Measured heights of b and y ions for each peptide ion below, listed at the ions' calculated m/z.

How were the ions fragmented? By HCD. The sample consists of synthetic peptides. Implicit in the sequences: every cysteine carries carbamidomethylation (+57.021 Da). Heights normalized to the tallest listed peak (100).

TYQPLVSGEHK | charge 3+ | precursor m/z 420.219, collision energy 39
147.113	68	y1
265.118	37	b2
279.138	9	y5^2
284.172	84	y2
393.177	45	b3
413.214	9	y3
470.236	33	y4
490.230	12	b4
557.268	100	y5
603.314	6	b5
656.336	47	y6
769.420	13	y7
866.473	7	y8

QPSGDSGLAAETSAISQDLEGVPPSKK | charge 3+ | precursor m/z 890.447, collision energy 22
147.113	3	y1
226.119	3	b2
459.293	2	y4
477.785	4	y9^2
535.298	2	y10^2
556.345	50	y5
642.843	9	y12^2
699.385	3	y13^2
712.435	5	y7
734.904	2	y14^2
778.420	2	y15^2
813.374	2	b9
828.944	11	y16^2
841.478	2	y8
893.465	23	y17^2
928.984	57	y18^2
954.562	3	y9
964.502	100	y19^2
1021.044	19	y20^2
1049.555	54	y21^2
1093.071	50	y22^2
1150.584	9	y23^2
1179.095	4	y24^2
1222.611	10	y25^2
1284.679	5	y12

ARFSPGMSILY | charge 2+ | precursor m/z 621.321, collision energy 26
182.081	31	y1
228.146	1	b2
295.165	69	y2
374.184	4	b7^2
375.214	1	b3
408.249	2	y3
417.700	29	b8^2
462.246	10	b4
474.242	30	b9^2
495.281	2	y4
530.784	25	b10^2
616.320	2	b6
626.322	1	y5
747.361	11	b7
780.396	4	y7
834.393	37	b8
867.428	1	y8
947.477	100	b9
1060.561	21	b10

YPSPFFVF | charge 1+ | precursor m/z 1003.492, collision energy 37
166.086	12	y1
261.123	100	b2
265.155	31	y2
348.155	69	b3
412.223	4	y3
445.208	18	b4
592.277	14	b5
656.344	8	y5

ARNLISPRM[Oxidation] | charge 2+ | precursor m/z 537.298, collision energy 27
166.053	80	y1
228.146	25	b2
342.188	13	b3
419.207	16	y3
454.775	100	b8^2
455.272	35	b4
506.239	46	y4
568.357	59	b5
619.323	36	y5
655.389	58	b6
732.407	18	y6
846.450	46	y7

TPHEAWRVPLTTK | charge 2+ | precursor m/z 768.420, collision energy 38
147.113	50	y1
199.108	13	b2
248.160	50	y2
336.167	26	b3
349.208	38	y3
462.292	4	y4
465.209	12	b4
489.251	5	b8^2
536.246	5	b5
559.345	54	y5
594.320	7	b10^2
600.840	6	y10^2
658.413	6	y6
669.370	56	y11^2
717.896	16	y12^2
814.515	16	y7
878.427	22	b7
977.495	7	b8
1000.594	33	y8
1071.631	93	y9
1187.632	7	b10
1200.674	100	y10
1337.732	36	y11

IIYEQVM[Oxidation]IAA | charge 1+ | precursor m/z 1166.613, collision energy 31
227.175	99	b2
390.239	56	b3
519.281	75	b4
647.340	80	b5
746.408	100	b6
893.444	43	b7

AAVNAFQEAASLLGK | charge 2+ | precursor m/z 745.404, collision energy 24
143.081	13	b2
147.113	31	y1
204.134	50	y2
242.150	27	b3
317.218	28	y3
356.193	16	b4
427.230	40	b5
517.334	28	y5
588.372	28	y6
624.833	40	y12^2
659.409	31	y7
674.367	20	y13^2
788.451	48	y8
916.510	82	y9
1063.578	100	y10
1134.615	46	y11
1248.658	50	y12

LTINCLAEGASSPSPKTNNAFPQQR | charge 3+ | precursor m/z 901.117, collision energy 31
175.119	17	y1
215.139	58	b2
303.178	6	y2
328.223	2	b3
431.236	4	y3
442.266	17	b4
528.289	96	y4
538.268	2	y9^2
602.297	16	b5
650.841	49	y11^2
675.357	26	y5
694.357	9	y12^2
715.381	3	b6
742.884	42	y13^2
746.394	16	y6
786.400	30	y14^2
786.418	30	b7
829.916	37	y15^2
860.437	11	y7
865.434	19	y16^2
893.945	88	y17^2
958.466	64	y18^2
972.482	3	b9
974.480	16	y8
978.478	6	b19^2
993.985	100	y19^2
1050.527	43	y20^2
1075.528	26	y9
1130.542	32	y21^2
1130.551	32	b11
1136.057	3	b22^2
1187.564	42	y22^2
1203.623	5	y10
1244.106	14	y23^2
1294.630	5	y24^2
1300.676	30	y11
1387.708	9	y12
1484.760	32	y13
1571.792	7	y14
1658.824	7	y15

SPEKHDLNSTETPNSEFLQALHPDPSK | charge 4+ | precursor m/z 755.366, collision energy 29
147.113	13	y1
185.092	13	b2
234.145	8	y2
314.135	8	b3
331.198	91	y3
340.672	4	y6^2
347.661	3	b6^2
404.203	8	b7^2
432.732	3	y8^2
442.230	3	b4
446.225	6	y4
461.225	14	b8^2
504.741	14	b9^2
543.277	51	y5
553.304	6	y10^2
555.265	22	b10^2
560.618	47	y15^3
594.300	20	y16^3
619.786	35	b11^2
626.838	4	y11^2
670.310	46	b12^2
676.317	6	b18^3
680.336	25	y6
691.359	6	y12^2
694.315	13	b6
718.836	5	b13^2
734.875	13	y13^2
775.858	6	b14^2
791.897	14	y14^2
793.420	14	y7
807.400	9	b7
819.374	4	b15^2
840.423	100	y15^2
864.457	23	y8
883.895	14	b16^2
890.947	28	y16^2
896.756	7	b24^3
921.442	10	b8
955.468	14	y17^2
957.429	9	b17^2
992.516	16	y9
1005.992	5	y18^2
1008.474	5	b9
1049.508	7	y19^2
1105.600	10	y10
1238.565	9	b11
1238.591	9	b22^2
1252.668	8	y11
1339.612	10	b12

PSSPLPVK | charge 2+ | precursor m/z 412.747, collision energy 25
147.113	58	y1
185.092	44	b2
272.124	15	b3
343.234	46	y3
482.261	34	b5
553.371	35	y5
640.403	65	y6
678.382	9	b7
727.435	100	y7

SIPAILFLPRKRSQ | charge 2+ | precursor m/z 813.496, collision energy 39
147.076	65	y1
201.123	27	b2
369.213	13	b4
390.210	8	y3
518.305	9	y4
713.438	100	y12^2
771.458	9	y6
1031.611	10	y8
1144.695	20	y9
1425.869	16	y12

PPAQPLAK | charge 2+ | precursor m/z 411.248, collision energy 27
147.113	26	y1
195.113	4	b2
218.150	14	y2
266.150	4	b3
362.721	100	y7^2
394.208	24	b4
428.287	20	y4
491.261	4	b5
556.345	4	y5
604.345	15	b6
627.382	15	y6
675.382	19	b7
724.435	85	y7